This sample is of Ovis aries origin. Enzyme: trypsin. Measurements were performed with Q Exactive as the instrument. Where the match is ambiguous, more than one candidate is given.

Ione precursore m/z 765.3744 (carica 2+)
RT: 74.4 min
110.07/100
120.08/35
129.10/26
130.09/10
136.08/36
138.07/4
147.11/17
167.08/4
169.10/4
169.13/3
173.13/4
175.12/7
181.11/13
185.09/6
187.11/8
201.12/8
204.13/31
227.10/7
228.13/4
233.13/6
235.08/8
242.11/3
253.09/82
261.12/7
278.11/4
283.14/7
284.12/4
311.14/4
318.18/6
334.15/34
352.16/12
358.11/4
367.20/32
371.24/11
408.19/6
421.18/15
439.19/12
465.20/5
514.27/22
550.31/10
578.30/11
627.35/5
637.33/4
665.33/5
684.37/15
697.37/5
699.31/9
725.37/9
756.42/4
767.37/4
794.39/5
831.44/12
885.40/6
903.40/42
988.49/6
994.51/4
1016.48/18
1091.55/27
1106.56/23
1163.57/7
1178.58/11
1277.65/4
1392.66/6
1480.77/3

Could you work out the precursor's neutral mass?
1528.734 Da, i.e. (m/z − 1.00728) × 2.

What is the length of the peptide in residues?
It contains 13 residues.

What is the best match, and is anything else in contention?
- HDVSPYFGLFYGK | almost certain

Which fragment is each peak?
110.07: Imm-H | 120.08: Imm-F | 129.10: y1-H2O | 130.09: y1-NH3 | 136.08: Imm-Y | 147.11: y1 | 167.08: internal SP-H2O | 185.09: internal SP | 187.11: y2-NH3 | 204.13: y2 | 233.13: internal PY-CO | 235.08: b2-H2O | 253.09: b2 | 261.12: internal PY | 283.14: internal YF-CO | 311.14: internal YF | 318.18: internal FGL | 334.15: b3-H2O | 352.16: b3 | 367.20: y3 | 408.19: internal PYF | 421.18: b4-H2O | 439.19: b4 | 514.27: y4 | 578.30: internal PYFGL | 627.35: y5 | 684.37: y6 | 699.31: b6 | 725.37: internal PYFGLF | 831.44: y7 | 885.40: b8-H2O | 903.40: b8 | 988.49: a9 | 994.51: y8 | 1016.48: b9 | 1091.55: y9 | 1163.57: b10 | 1178.58: y10 | 1277.65: y11 | 1392.66: y12

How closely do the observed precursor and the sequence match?
Taking 765.3748 as the calculated m/z, the error equals -0.5 ppm.

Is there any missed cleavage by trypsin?
Missed cleavages: none.